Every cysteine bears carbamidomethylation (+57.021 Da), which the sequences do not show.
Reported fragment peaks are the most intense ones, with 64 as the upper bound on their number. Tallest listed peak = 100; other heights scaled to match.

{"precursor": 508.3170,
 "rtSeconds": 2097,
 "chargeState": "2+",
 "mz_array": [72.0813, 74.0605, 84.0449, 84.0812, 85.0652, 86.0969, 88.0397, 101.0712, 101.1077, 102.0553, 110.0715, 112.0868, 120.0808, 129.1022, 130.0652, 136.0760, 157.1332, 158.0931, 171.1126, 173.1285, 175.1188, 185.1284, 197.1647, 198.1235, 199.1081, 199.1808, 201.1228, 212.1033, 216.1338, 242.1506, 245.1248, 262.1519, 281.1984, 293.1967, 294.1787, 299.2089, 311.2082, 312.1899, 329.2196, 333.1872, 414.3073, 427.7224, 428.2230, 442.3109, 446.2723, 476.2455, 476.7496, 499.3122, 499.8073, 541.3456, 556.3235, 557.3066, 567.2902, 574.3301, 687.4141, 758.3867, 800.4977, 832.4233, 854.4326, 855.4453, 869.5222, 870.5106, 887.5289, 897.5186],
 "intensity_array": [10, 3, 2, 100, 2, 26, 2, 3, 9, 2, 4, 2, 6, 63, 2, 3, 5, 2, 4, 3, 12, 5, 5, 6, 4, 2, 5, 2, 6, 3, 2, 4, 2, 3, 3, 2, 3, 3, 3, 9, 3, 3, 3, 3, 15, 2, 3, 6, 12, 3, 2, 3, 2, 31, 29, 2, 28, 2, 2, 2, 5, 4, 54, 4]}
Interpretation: KSLLQLASR
P(correct): 0.99
Lower-ranked matches: n/a
Molecular formula: C44H82N14O13 | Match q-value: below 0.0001 | Precursor neutral mass: 1014.619 Da
Peak identities: Imm-K-NH3 84.08, y8 887.53, y5 574.33, y6 687.41, y7 800.50, Imm-L/I 86.10, y4 446.27, parent-NH3^2 499.81, y1 175.12, y3 333.19, a1 101.11, b2 216.13, b2-H2O 198.12, parent-H2O^2 499.31, y8-H2O 869.52, internal SL 201.12, internal LA-CO 157.13, internal LA 185.13, b2-NH3 199.11, y2 262.15, y8-NH3 870.51, y5-NH3 557.31, internal SL-CO 173.13, b3 329.22, b3-NH3 312.19, Imm-Q 101.07, b3-H2O 311.21, internal LQ 242.15, y1-NH3 158.09, Imm-Q-NH3 84.04, y2-NH3 245.12, Imm-R-NH3 112.09, y5-H2O 556.32

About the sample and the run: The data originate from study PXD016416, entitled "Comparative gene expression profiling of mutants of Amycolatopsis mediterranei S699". organism=Amycolatopsis mediterranei S699. Cleavage enzyme: trypsin. Instrument of acquisition: Q Exactive.